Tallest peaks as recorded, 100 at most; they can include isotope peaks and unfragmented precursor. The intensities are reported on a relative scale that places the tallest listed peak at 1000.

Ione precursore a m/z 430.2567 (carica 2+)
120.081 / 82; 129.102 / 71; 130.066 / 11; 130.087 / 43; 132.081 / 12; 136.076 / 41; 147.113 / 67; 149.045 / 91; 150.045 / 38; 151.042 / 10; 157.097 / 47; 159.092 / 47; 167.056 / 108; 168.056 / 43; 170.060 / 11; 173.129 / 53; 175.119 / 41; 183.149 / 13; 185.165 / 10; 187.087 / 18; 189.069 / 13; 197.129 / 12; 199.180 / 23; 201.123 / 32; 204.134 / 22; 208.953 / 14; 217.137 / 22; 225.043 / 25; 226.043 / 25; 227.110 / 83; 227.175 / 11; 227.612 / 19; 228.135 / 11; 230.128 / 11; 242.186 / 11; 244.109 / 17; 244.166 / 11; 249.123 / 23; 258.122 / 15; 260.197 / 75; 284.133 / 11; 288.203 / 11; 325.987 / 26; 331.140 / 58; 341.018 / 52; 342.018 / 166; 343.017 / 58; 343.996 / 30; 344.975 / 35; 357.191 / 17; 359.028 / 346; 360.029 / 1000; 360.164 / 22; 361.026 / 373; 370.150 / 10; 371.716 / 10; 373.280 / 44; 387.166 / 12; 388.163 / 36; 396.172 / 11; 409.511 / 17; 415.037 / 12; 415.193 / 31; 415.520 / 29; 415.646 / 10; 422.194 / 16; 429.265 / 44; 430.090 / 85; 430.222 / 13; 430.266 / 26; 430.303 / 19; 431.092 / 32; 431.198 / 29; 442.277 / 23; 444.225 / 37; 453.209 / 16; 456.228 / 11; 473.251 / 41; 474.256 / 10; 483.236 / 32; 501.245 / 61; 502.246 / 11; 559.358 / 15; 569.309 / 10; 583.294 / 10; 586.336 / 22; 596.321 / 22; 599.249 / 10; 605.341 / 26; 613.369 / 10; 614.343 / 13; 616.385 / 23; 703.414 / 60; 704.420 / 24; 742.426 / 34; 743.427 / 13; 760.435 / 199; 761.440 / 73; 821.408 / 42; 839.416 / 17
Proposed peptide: VGSGWLIK 99%
PTMs: none
Chemical formula: C41H66N10O10
Monoisotopic mass: 858.4963 Da
Share of listed intensity explained: 18%
Bond coverage: 7 of 7
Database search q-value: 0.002
Protein match: Peptidyl-prolyl cis-trans isomerase FKBP10 (FKBP10, Q96AY3)
Protein positions: 205-212
Protein's organism: Homo sapiens
Stretches of unproven order: none
Ions assigned: 760.435 is y(7)+; 260.197 is y(2)+; 761.440 is y(7)+ isotope; 129.102 is a(2)+; 147.113 is y(1)+; 703.414 is y(6)+; 159.092 is Imm-W; 157.097 is b(2)+; 373.280 is y(3)+; 130.087 is y(1)-NH3+; 742.426 is y(7)-H2O+; 704.420 is y(6)+ isotope; 616.385 is y(5)+; 559.358 is y(4)+; 743.427 is y(7)-H2O+ isotope; 242.186 is y(2)-H2O+; 371.716 is y(7)-H2O++

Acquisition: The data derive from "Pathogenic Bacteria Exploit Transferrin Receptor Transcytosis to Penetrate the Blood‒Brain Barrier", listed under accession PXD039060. Organism of origin: Homo sapiens. Sample conditions: strain: HBMEC (human brain microvascular endothelial cells). For digestion, trypsin was used. Recorded with HCD fragmentation (instrument: Q Exactive HF).